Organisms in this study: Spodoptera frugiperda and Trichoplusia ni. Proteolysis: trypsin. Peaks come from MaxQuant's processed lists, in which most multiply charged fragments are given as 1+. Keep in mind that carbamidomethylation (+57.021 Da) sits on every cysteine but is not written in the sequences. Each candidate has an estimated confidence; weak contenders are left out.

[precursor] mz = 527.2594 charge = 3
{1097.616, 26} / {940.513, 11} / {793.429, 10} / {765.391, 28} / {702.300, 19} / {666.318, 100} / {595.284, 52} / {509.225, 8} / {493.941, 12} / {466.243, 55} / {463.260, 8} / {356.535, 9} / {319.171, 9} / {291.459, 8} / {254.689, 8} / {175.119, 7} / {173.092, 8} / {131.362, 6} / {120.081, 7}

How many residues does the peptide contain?
The peptide is 15 residues long.

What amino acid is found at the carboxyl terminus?
Arginine, symbol R.

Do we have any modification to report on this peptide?
Modifications to report: none.

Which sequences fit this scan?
{"ATEAEAELVAEFSGR": "secure"}

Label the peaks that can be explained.
120.081 -> F immonium, 173.092 -> b(2), 175.119 -> y(1), 319.171 -> y(3), 466.243 -> y(4), 595.284 -> y(5), 666.318 -> y(6), 702.300 -> b(7), 765.391 -> y(7)

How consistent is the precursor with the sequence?
Taking 527.2581 as the calculated m/z, the error equals +2.4 ppm.